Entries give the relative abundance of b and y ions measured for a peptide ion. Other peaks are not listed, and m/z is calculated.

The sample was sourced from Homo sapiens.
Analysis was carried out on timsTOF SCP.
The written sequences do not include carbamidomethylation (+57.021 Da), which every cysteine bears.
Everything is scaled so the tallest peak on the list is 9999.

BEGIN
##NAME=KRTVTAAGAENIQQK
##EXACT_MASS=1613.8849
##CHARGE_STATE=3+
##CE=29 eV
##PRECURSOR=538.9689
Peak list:
275.171 6215 [y2]
293.687 3942 [b5++]
329.206 9682 [b6++]
364.724 5458 [b7++]
380.203 4069 [y6++]
386.251 2839 [b3]
393.235 6118 [b8++]
403.230 3847 [y3]
415.722 2776 [y7++]
428.754 4699 [b9++]
444.233 3501 [y8++]
479.751 2998 [y9++]
485.319 2744 [b4]
493.275 4069 [b10++]
516.314 2051 [y4]
550.296 4604 [b11++]
565.794 4165 [y11++]
586.367 5932 [b5]
606.838 4794 [b12++]
630.357 4384 [y5]
657.404 9999 [b6]
670.868 3691 [b13++]
728.441 2145 [b7]
734.897 2712 [b14++]
743.902 757 [y14++]
759.400 9779 [y6]
785.463 2365 [b8]
830.437 3437 [y7]
856.500 1861 [b9]
887.458 5205 [y8]
958.495 5707 [y9]
985.543 1861 [b10]
1029.532 1451 [y10]
1099.585 2334 [b11]
1130.580 1577 [y11]
1212.670 1861 [b12]
END

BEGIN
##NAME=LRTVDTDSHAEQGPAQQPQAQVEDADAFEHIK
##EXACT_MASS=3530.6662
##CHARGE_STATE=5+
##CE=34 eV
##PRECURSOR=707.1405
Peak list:
548.773 8969 [b10++]
585.336 3676 [b5]
613.294 9999 [b11++]
677.323 4194 [b12++]
705.834 4709 [b13++]
744.404 5419 [y6]
789.879 7934 [b15++]
849.410 7162 [y15++]
853.908 6323 [b16++]
917.938 8710 [b17++]
END

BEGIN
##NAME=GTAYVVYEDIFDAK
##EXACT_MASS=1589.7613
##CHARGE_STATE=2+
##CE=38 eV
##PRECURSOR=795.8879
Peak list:
333.177 7416 [y3]
393.177 8568 [b4]
480.245 4218 [y4]
492.245 9999 [b5]
591.314 6122 [b6]
593.329 2925 [y5]
708.356 6259 [y6]
837.399 3061 [y7]
1000.462 2380 [y8]
1099.531 5644 [y9]
1111.531 1632 [b10]
1198.599 3742 [y10]
1432.699 1496 [y12]
END

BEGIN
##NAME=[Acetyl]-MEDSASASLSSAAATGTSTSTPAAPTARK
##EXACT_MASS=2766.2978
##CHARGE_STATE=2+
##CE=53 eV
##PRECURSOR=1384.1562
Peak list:
418.128 9999 [b3]
572.352 8886 [y5]
643.389 5063 [y6]
714.426 8393 [y7]
811.478 7284 [y8]
821.298 9999 [b8]
934.382 3332 [b9]
END

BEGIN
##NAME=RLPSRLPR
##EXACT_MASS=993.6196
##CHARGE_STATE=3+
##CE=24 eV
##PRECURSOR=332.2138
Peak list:
270.192 5956 [b2]
272.172 8559 [y2]
305.693 7192 [b5++]
363.224 8080 [y6++]
385.256 6303 [y3]
419.767 9999 [y7++]
454.277 6782 [b4]
725.442 4384 [y6]
END

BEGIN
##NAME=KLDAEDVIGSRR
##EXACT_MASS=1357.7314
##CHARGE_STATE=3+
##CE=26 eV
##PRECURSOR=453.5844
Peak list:
294.682 5190 [y5++]
344.217 4704 [y6++]
357.213 3239 [b3]
401.730 6342 [y7++]
418.252 3484 [y3]
466.251 2649 [y8++]
475.274 2683 [y4]
501.770 4565 [y9++]
557.293 3623 [b5]
559.283 4460 [y10++]
588.358 732 [y5]
615.826 9999 [y11++]
672.320 2961 [b6]
687.426 2578 [y6]
771.388 1638 [b7]
END

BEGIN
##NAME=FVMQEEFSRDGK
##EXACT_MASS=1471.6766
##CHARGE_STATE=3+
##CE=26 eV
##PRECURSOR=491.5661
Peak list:
204.134 537 [y2]
247.144 699 [b2]
281.651 637 [y5++]
319.161 772 [y3]
355.185 668 [y6++]
378.185 480 [b3]
419.706 970 [y7++]
475.262 1283 [y4]
484.228 1059 [y8++]
506.243 125 [b4]
548.257 2744 [y9++]
562.294 1205 [y5]
613.777 9999 [y10++]
635.282 490 [b10++]
635.286 308 [b5]
663.311 1512 [y11++]
663.793 1299 [b11++]
709.363 2420 [y6]
764.328 449 [b6]
838.405 1836 [y7]
967.448 1883 [y8]
1095.506 725 [y9]
1226.547 282 [y10]
END

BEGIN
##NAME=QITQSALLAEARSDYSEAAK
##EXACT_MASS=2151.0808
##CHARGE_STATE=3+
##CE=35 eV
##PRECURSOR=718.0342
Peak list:
505.262 3371 [y5]
513.746 5058 [y9++]
613.786 9999 [y11++]
629.325 1910 [b6]
649.305 7358 [y12++]
705.847 7529 [y13++]
841.423 8876 [y16++]
905.453 9213 [y17++]
955.976 3147 [y18++]
END

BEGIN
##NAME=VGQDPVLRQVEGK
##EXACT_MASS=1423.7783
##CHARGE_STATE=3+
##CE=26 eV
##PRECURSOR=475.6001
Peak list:
204.134 4172 [y2]
333.177 4633 [y3]
400.183 2790 [b4]
415.248 2141 [y7++]
432.245 1328 [y4]
433.248 1437 [b8++]
464.782 3359 [y8++]
497.235 1680 [b5]
513.309 8642 [y9++]
560.304 1003 [y5]
570.822 2817 [y10++]
596.304 1572 [b6]
611.333 2656 [b11++]
634.852 3957 [y11++]
663.362 9999 [y12++]
709.388 3088 [b7]
716.405 2817 [y6]
829.489 1084 [y7]
928.557 2357 [y8]
1025.610 2276 [y9]
1140.637 1328 [y10]
END